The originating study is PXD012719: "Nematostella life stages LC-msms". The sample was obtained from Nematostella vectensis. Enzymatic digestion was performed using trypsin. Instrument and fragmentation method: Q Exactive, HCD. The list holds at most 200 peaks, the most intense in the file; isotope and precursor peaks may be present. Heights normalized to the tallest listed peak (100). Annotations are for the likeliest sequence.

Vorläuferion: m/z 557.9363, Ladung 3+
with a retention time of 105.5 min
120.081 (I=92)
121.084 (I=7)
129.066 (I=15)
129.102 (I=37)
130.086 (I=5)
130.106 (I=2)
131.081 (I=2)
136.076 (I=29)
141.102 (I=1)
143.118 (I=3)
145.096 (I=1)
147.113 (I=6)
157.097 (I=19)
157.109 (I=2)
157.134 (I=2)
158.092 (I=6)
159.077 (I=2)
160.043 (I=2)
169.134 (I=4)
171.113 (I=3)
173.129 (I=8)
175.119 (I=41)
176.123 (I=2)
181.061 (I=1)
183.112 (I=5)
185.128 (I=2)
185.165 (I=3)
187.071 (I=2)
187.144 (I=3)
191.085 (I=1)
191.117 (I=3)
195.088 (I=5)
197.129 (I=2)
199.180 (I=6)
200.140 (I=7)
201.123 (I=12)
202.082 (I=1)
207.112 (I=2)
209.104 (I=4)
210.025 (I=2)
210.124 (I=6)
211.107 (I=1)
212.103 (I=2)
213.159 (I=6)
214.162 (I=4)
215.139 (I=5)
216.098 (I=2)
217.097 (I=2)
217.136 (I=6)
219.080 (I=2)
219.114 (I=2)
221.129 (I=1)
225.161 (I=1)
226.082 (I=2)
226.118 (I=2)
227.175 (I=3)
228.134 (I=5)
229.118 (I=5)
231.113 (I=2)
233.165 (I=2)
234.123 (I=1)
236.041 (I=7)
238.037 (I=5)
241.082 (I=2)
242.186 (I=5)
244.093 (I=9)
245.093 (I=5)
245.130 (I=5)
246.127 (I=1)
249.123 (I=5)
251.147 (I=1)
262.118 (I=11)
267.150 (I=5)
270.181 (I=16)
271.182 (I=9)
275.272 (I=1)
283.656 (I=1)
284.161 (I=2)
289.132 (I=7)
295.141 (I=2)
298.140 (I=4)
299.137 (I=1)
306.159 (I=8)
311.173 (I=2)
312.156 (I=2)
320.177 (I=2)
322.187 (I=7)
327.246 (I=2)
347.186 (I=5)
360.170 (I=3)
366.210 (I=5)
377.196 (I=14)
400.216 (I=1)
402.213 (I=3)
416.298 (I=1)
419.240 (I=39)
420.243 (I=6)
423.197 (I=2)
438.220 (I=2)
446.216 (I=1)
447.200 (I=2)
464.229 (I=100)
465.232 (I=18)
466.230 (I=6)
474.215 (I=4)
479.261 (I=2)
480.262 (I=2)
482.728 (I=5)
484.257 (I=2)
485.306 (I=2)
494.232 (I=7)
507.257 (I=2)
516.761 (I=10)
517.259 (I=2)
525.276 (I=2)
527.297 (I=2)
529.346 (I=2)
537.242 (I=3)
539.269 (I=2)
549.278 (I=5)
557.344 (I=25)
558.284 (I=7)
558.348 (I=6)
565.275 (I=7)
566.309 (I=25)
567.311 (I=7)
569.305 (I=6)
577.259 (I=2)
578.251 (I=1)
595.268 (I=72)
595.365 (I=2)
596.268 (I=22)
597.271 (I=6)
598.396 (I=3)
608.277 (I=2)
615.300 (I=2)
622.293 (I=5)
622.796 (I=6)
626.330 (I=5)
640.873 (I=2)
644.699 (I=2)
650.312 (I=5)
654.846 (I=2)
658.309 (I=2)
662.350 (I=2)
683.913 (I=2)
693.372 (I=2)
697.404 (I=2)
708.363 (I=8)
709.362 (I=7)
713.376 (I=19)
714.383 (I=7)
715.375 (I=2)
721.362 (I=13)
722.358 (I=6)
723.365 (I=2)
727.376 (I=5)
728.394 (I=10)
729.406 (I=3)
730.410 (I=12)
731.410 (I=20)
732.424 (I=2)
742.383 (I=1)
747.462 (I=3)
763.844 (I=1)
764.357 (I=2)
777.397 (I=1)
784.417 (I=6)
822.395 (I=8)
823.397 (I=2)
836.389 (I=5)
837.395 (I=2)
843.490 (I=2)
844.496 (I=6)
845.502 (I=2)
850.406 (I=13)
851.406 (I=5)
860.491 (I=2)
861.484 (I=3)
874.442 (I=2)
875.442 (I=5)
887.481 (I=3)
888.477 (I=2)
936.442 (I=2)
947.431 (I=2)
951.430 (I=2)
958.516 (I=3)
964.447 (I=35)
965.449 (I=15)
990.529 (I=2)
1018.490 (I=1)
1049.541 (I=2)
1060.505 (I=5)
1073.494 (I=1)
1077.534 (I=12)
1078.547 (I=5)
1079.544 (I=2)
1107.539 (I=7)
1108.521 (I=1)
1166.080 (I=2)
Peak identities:
- b2, 129.07
- int(GV-CO), 129.10
- int(GV-CO) 13C, 130.11
- int(SA-CO), 131.08
- int(GV), 157.10
- y1-H2O, 157.11
- int(LA-CO), 157.13
- y1-NH3, 158.09
- int(SA), 159.08
- y1, 175.12
- y1 13C, 176.12
- int(LA), 185.13
- int(AD), 187.07
- int(MS-CO), 191.09
- int(HG), 195.09
- int(NL-CO), 200.14
- int(DL-CO), 201.12
- int(AH), 209.10
- a3, 216.10
- int(LM-CO), 217.14
- int(MS), 219.08
- b3-H2O, 226.08
- int(NL), 228.13
- int(DL), 229.12
- b3, 244.09
- int(LM), 245.13
- y2-NH3, 289.13
- y5^2, 298.14
- y2, 306.16
- int(LAH), 322.19
- y3-NH3, 360.17
- y3, 377.20
- int(HGVE), 423.20
- y4-H2O, 446.22
- y4-NH3, 447.20
- y4, 464.23
- y4 13C, 465.23
- b10-NH3^2, 474.22
- b10^2, 482.73
- b11^2, 539.27
- b6, 565.28
- y5-H2O, 577.26
- y5, 595.27
- y5 13C, 596.27
- y5 13C2, 597.27
- b7, 622.29
- y11^2, 622.80
- a8, 693.37
- b8, 721.36
- b8 13C, 722.36
- b8 13C2, 723.37
- y7, 822.40
- y7 13C, 823.40
- b9, 850.41
- b9 13C, 851.41
- y8, 951.43
- b10, 964.45
- b10 13C, 965.45
- a11, 1049.54
- b11-NH3, 1060.51
- b11, 1077.53
Best hit: GADLAHGVENLMSAMR
Certainty: secure, 99%
PTMs: none
Mass error: +0.1 ppm
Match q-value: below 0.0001
From protein: Transcription factor 25 (NEMVEDRAFT_v1g89434, A7RQ07)
Species: Nematostella vectensis
Residues the ladder does not order: G1-A2, L4-A5